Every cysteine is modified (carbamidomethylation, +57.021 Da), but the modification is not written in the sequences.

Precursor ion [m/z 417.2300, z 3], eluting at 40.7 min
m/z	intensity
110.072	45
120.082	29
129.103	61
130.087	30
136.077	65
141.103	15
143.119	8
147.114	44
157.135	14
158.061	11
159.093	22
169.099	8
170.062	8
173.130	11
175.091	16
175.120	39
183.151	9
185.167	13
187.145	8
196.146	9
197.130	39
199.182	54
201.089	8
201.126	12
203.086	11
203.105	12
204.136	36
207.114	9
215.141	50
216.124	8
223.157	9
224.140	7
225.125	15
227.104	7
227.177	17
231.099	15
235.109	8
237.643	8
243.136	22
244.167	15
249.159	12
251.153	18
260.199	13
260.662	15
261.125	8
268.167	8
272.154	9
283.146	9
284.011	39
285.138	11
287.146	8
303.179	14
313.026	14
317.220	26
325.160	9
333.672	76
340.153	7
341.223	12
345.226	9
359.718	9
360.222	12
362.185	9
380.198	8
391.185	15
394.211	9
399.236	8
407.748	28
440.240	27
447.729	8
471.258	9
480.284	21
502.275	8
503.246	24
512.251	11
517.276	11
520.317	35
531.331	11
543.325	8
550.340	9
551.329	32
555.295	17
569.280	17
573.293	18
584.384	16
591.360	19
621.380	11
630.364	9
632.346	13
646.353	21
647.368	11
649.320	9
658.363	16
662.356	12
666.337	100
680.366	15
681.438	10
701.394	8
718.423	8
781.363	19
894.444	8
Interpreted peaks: y1 = 147.114; y2 = 260.199; y4 = 480.284; y5 = 551.329; y6 = 666.337; y6^2 = 333.672; y7 = 781.363; y7^2 = 391.185; y8 = 894.444; y8^2 = 447.729; y9^2 = 512.251; b2 = 227.177; y1-17 = 130.087; y6-17 = 649.320; y6-17^2 = 325.160; y9-18^2 = 503.246; a2 = 199.182; Imm-Y = 136.077
Best candidate: LLEIDDAGYIK 80%

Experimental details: Organism of origin: Homo sapiens. Note that fragmentation was by HCD.